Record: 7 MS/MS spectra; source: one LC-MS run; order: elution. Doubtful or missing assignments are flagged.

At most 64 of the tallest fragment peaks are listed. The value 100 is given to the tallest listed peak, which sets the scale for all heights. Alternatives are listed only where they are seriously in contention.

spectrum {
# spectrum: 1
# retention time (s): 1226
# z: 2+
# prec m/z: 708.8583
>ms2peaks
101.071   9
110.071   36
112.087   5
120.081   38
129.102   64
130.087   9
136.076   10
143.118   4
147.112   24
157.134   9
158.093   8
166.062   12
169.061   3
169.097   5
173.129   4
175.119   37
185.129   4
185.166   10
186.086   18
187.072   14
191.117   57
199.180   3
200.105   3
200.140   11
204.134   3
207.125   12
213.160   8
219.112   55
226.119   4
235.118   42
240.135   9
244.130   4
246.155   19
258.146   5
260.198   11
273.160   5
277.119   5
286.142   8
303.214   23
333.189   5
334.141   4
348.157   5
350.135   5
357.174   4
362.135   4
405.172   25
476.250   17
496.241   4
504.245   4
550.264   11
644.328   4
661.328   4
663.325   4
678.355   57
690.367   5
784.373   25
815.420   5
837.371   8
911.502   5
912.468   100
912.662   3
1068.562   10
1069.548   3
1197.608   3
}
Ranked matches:
#1 AFEGVPHPYDRK as its M+1 isotope [99%]
Formula: C65H94N18O18
Explained intensity: 68%
Cleavages seen: 8 of 11
Explained peaks: y(1) +K (147.112) | y(2) +R (303.214) | y(5) +PYD (678.355) | y(6) +H (815.420) | y(7) +P (912.468) | y(9) +GV (1068.562) | y(10) +E (1197.608) | b(2) +AF (219.112) | b(3) +E (348.157) | b(4) +G (405.172) | b(5) +V (504.245) | y(1)-H2O (129.102) | y(1)-NH3 (130.087) | y(5)-NH3 (661.328) | a(2) (191.117) | a(5) (476.250) | internal EG-H2O (169.061) | internal EG (187.072) | internal PH-CO (207.125) | internal PH (235.118) | internal FE (277.119) | internal EGV (286.142) | internal FEG (334.141) | immonium H (110.071) | immonium R-NH3 (112.087) | immonium F (120.081) | immonium Y (136.076)

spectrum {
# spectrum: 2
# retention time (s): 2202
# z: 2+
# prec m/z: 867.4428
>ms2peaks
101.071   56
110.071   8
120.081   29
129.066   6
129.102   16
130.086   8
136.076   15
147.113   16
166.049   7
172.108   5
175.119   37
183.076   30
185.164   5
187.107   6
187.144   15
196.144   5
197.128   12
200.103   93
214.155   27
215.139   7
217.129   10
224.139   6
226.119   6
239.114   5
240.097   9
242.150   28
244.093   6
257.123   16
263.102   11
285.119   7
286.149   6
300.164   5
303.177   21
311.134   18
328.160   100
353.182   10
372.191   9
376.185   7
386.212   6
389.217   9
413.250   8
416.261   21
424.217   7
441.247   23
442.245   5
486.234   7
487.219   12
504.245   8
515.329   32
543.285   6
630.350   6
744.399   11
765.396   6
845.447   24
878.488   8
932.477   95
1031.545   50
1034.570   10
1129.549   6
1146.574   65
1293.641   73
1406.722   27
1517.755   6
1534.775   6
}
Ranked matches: not identified

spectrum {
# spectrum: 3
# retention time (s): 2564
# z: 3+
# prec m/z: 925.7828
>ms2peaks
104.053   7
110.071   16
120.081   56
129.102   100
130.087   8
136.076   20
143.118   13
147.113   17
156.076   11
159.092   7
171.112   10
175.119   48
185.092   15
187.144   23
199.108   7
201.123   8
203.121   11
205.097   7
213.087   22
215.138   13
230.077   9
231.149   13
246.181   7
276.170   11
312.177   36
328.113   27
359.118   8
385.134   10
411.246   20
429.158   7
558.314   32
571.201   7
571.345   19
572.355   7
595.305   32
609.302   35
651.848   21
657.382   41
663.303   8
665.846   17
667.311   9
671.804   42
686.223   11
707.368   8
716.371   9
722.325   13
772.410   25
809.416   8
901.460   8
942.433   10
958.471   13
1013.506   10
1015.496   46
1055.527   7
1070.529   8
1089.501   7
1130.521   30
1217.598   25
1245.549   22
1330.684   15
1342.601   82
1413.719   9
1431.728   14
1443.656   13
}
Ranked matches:
#1 KFFEDKGFGFITPEDGGEDVFVHR as its M+2 isotope [99%]
Formula: C129H181N31O38
Explained intensity: 33%
Cleavages seen: 12 of 23
Explained peaks: y(1) +R (175.119) | y(2) +H (312.177) | y(3) +V (411.246) | y(4) +F (558.314) | y(5) +V (657.382) | y(6) +D (772.410) | y(7) +E (901.460) | y(8) +G (958.471) | y(9) +G (1015.496) | y(10) +D (1130.521) | b(2) +KF (276.170) | b(5) +FED (667.311) | internal DGG (230.077) | internal EDGG (359.118) | immonium H (110.071) | immonium F (120.081)

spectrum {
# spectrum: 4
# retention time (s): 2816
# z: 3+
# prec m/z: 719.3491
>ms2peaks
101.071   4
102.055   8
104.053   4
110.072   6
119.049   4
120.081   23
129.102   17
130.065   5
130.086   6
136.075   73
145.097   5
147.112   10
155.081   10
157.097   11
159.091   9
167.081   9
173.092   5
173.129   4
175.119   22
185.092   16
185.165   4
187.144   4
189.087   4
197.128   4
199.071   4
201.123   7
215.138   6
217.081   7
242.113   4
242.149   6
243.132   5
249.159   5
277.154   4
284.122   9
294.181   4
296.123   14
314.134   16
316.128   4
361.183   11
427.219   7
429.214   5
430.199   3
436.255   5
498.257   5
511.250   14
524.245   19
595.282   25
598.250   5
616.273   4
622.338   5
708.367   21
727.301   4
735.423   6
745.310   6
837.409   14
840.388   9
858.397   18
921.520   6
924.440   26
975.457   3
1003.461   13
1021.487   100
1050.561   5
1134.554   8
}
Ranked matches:
#1 EGDKWELYIPSELAYGER as its M+1 isotope [99%]
Formula: C98H143N23O32
Explained intensity: 72%
Cleavages seen: 11 of 17
Explained peaks: y(1) +R (175.119) | y(3) +GE (361.183) | y(4) +Y (524.245) | y(5) +A (595.282) | y(6) +L (708.367) | y(7) +E (837.409) | y(8) +S (924.440) | y(9) +P (1021.487) | y(9)²⁺ (511.250) | b(5) (616.273) | b(6) +E (745.310) | b(7) +L (858.397) | b(9) +YI (1134.554) | b(6)-H2O (727.301) | b(7)-H2O (840.388) | a(1) (102.055) | internal PS-CO (157.097) | internal PS-H2O (167.081) | internal PS (185.092) | internal SE-CO (189.087) | internal SE-H2O (199.071) | internal EL-CO (215.138) | internal SE (217.081) | internal EL (243.132) | internal LY-CO (249.159) | internal LY (277.154) | internal PSE-H2O (296.123) | internal PSE (314.134) | internal WE (316.128) | internal IPSE (427.219) | internal WEL (429.214) | internal PSELA (498.257) | immonium Y (136.075) | immonium W (159.091)

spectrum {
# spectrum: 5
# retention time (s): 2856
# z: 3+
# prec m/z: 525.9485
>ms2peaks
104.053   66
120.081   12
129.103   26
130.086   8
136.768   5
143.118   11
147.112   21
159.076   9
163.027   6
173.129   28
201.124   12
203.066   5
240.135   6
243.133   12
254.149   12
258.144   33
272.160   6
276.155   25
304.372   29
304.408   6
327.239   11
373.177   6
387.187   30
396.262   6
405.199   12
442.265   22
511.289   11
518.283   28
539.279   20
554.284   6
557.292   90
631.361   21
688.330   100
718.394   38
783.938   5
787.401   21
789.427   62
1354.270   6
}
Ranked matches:
#1 K[+14.0157]AIDDMVASLLEEK [75%]
#2 KAID[+14.0157]DMVASLLEEK [15%]
Same sequence; the site is what is uncertain.
Explained peaks, assuming the first: y(1) +K (147.112) | y(2) +E (276.155) | y(3) +E (405.199) | y(4) +L (518.283) | y(5) +L (631.361) | y(6) +S (718.394) | y(7) +A (789.427) | b(3) +K[+14.0157]AI (327.239) | b(4) +D (442.265) | b(5) +D (557.292) | b(6) +M (688.330) | b(7) +V (787.401) | y(1)-H2O (129.103) | y(1)-NH3 (130.086) | y(2)-H2O (258.144) | y(3)-H2O (387.187) | b(5)-H2O (539.279) | internal AS (159.076) | internal SL-CO (173.129) | internal SL (201.124) | internal LE (243.133) | internal ASL-H2O (254.149) | internal ASL (272.160) | immonium M (104.053)

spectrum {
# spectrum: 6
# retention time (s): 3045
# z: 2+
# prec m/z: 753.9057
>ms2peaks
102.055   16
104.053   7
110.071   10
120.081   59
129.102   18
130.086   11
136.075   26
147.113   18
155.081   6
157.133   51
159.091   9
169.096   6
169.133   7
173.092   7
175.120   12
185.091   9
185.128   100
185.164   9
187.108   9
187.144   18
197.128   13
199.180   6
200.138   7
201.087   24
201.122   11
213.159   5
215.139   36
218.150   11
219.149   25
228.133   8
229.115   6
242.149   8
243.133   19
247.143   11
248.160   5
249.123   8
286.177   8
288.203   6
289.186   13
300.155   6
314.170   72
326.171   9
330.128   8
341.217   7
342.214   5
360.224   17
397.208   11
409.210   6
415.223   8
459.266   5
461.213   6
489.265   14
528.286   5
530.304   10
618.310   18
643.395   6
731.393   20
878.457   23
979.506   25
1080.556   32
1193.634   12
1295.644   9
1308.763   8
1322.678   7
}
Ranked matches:
#1 IAELTTFLEE[+14.0157]GAAK [30%]
Explained peaks: y(1) +K (147.113) | y(2) +A (218.150) | y(3) +A (289.186) | y(5) +E[+14.0157]G (489.265) | y(6) +E (618.310) | y(7) +L (731.393) | y(8) +F (878.457) | y(9) +T (979.506) | y(10) +T (1080.556) | y(11) +L (1193.634) | y(12) +E (1322.678) | b(2) +IA (185.128) | b(3) +E (314.170) | y(1)-H2O (129.102) | y(1)-NH3 (130.086) | y(2)-H2O (200.138) | y(2)-NH3 (201.122) | a(2) (157.133) | a(3) (286.177) | internal AE-CO (173.092) | internal LT-CO (187.144) | internal LT-H2O (197.128) | internal AE (201.087) | internal LT (215.139) | internal EL (243.133) | internal TF (249.123) | internal EE[+14.0157]G (330.128) | immonium E (102.055) | immonium F (120.081)

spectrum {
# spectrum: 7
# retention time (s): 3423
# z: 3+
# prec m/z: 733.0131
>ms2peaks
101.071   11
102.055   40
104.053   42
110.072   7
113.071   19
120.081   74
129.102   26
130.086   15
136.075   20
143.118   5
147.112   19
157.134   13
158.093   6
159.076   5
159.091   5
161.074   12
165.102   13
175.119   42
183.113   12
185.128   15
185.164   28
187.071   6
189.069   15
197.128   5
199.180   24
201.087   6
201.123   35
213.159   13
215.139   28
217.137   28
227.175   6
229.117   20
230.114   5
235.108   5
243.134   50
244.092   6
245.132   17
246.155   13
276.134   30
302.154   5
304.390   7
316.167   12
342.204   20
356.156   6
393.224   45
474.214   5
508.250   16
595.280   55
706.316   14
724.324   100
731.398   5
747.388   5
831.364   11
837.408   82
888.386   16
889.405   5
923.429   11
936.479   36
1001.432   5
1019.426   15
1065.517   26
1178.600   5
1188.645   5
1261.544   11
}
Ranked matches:
#1 GM[+15.9949]GGEAGGVVGMLEVIESDFAR [85%]
#2 GMGGEAGGVVGM[+15.9949]LEVIESDFAR [15%]
Same sequence; the site is what is uncertain.
Formula: C92H149N25O33S2
Error: -0.7 ppm
Explained intensity: 75%
Cleavages seen: 12 of 21
Explained peaks, assuming the first: y(1) +R (175.119) | y(2) +A (246.155) | y(3) +F (393.224) | y(4) +D (508.250) | y(5) +S (595.280) | y(6) +E (724.324) | y(7) +I (837.408) | y(8) +V (936.479) | y(9) +E (1065.517) | y(10) +L (1178.600) | b(10) (831.364) | b(11) +G (888.386) | b(12) +M (1019.426) | b(14) +LE (1261.544) | y(1)-NH3 (158.093) | y(6)-H2O (706.316) | internal GE-CO (159.076) | internal GM-CO (161.074) | internal VI-CO (185.164) | internal GE (187.071) | internal GM (189.069) | internal EA (201.087) | internal EV-CO (201.123) | internal VI (213.159) | internal LE-CO (215.139) | internal ML-CO (217.137) | internal EV (229.117) | internal LE (243.134) | internal GGE (244.092) | internal ML (245.132) | internal GML (302.154) | internal LEV (342.204) | immonium E (102.055) | immonium M (104.053) | immonium F (120.081)

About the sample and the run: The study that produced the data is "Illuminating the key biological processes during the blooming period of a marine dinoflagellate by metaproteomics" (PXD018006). The sample is from Prorocentrum donghaiense. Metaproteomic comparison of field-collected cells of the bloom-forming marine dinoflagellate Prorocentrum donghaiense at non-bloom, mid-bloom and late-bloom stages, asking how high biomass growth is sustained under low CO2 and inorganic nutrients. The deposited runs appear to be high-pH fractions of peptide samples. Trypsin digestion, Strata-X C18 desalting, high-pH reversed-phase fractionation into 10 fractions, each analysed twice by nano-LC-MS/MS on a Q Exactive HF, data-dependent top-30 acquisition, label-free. Experimental condition: material: cells (field phytoplankton); setting: coastal sea, dinoflagellate bloom area; extract: tryptic peptides, high-pH reversed-phase fraction. Digestion enzyme: trypsin. Acquisition: HCD on Q Exactive HF.